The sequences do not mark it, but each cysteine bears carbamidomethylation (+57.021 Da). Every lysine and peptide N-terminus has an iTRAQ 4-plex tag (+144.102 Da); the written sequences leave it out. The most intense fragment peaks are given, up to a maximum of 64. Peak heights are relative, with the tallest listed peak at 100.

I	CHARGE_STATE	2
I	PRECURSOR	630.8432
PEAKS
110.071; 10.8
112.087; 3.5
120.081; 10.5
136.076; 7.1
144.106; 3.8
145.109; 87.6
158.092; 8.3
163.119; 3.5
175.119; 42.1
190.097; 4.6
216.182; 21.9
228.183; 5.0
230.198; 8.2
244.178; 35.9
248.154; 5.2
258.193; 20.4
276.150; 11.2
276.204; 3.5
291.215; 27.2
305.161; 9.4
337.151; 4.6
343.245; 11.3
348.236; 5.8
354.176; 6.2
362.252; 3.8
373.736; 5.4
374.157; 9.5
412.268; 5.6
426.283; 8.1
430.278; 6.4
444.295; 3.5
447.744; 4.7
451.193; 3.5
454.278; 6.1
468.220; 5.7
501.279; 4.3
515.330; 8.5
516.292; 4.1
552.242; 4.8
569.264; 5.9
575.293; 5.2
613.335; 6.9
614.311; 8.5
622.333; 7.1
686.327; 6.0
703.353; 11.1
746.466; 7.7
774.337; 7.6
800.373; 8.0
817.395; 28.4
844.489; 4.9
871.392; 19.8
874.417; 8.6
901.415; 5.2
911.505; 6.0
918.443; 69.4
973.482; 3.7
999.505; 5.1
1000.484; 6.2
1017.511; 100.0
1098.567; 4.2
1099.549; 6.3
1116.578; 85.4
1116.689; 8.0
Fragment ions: 175.119 is y1, 575.293 is y5, 703.353 is y6, 817.395 is y7, 918.443 is y8, 1017.511 is y9, 244.178 is b1, 343.245 is b2, 444.295 is b3, 158.092 is y1-17, 305.161 is y2-17, 686.327 is y6-17, 800.373 is y7-17, 901.415 is y8-17, 999.505 is y9-18, 1000.484 is y9-17, 426.283 is b3-18, 216.182 is a1, 622.333 is precursor-17^2, 112.087 is imm(R-17), 120.081 is imm(F), 145.109 is tag ion
Call: VVTNQD(-h2o)GVFR
Confidence: strong, 85%
Other contenders: none in contention
Mods: dehydration on D6
Elemental formula: C53[13C]3H89N16[15N]O16
Monoisotopic mass: 1259.6744 Da
Error: -2.0 ppm
Cleavages seen: 6 of 9
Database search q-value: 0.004
Protein match: Phosphatidylinositol-3-phosphatase SAC1 (Sacm1l, Q9EP69)
Location: 377-386
Neutral mass: 1259.672 Da

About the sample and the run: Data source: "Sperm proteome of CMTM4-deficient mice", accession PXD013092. Material from Mus musculus was analysed. The sample: material: sperm; itraq mix: Cmtm4 knockout and wild type. Digestion: trypsin. Spectrometer: Q Exactive.